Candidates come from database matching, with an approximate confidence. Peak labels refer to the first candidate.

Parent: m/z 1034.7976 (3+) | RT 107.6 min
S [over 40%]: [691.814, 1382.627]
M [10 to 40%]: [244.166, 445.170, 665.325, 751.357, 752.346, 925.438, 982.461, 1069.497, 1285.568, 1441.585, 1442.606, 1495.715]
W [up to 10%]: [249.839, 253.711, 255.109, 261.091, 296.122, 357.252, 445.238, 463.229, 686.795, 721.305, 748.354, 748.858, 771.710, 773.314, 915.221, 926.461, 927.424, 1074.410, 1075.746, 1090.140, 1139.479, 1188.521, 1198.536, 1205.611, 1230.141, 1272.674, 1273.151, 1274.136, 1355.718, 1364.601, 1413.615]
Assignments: 244.166 = y2 +PK | 445.238 = y4 +SN | 665.325 = y6 +GY | 925.438 = y8 +PY | 463.229 = y8++ | 982.461 = y9 +G | 1069.497 = y10 +S | 1198.536 = y11 +E | 1285.568 = y12 +S | 1382.627 = y13 +P | 691.814 = y13++ | 1495.715 = y14 +L | 748.354 = y14++ | 261.091 = b2 +ME | 773.314 = b6 | 1074.410 = b9 +DDA | 1364.601 = y13-H2O | 445.170 = b4-H2O | 1441.585 = b13-H2O | 748.858 = y14++ M+1
Best candidate: METTFYDDALNASFLPSESGPYGYSNPK as its M+1 isotope, probability 90%
Modifications: none | Calculated mass: 3100.3648 Da | Bond coverage: 13 of 27 | Protein: Transcription factor Jun (JUN, P05412) | Position in protein: 5-32 | Stretches of unproven order: M1-E2, T3-Y6, D7-A9, L10-F14, P21-Y22, G23-Y24, S25-N26, P27-K28

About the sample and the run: Sample origin: Homo sapiens. Sample conditions: strain: U2OS; treatment: hydroxyurea; time: 24 h; extract: His10-SUMO-2 conjugate purification (denaturing). Proteolytic enzyme: trypsin. Dissociation method: HCD.